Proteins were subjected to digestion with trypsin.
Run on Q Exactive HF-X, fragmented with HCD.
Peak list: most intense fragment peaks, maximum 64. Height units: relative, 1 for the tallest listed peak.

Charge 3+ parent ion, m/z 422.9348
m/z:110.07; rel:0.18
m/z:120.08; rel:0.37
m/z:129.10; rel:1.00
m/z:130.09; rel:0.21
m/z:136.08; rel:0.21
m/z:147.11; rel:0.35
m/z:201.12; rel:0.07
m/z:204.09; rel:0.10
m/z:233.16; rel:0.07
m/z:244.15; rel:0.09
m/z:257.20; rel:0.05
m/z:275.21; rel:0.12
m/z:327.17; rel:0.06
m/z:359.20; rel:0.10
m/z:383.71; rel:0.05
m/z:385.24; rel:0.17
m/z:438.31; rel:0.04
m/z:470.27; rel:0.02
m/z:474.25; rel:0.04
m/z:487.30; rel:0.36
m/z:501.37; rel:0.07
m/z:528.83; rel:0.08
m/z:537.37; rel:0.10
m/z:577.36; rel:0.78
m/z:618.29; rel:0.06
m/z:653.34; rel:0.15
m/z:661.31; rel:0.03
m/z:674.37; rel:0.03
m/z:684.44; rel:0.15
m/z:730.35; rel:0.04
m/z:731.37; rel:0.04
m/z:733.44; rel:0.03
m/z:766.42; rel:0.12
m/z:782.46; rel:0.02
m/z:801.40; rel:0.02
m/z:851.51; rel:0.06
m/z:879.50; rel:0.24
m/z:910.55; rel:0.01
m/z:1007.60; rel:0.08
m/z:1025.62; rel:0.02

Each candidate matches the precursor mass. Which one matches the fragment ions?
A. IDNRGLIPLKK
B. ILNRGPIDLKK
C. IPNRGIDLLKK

Answer: C

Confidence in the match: fairly high, 95%
Explained peaks:
| m/z | ion |
|---|---|
| 129.10 | y1-H2O |
| 130.09 | y1-NH3 |
| 147.11 | y1 |
| 257.20 | y2-H2O |
| 275.21 | y2 |
| 383.71 | b7 2+ |
| 385.24 | y7-NH3 2+ |
| 501.37 | y4 |
| 528.83 | y9 2+ |
| 577.36 | y10 2+ |
| 653.34 | internal-PNRGID |
| 766.42 | b7 |
| 851.51 | a8 |
| 879.50 | b8 |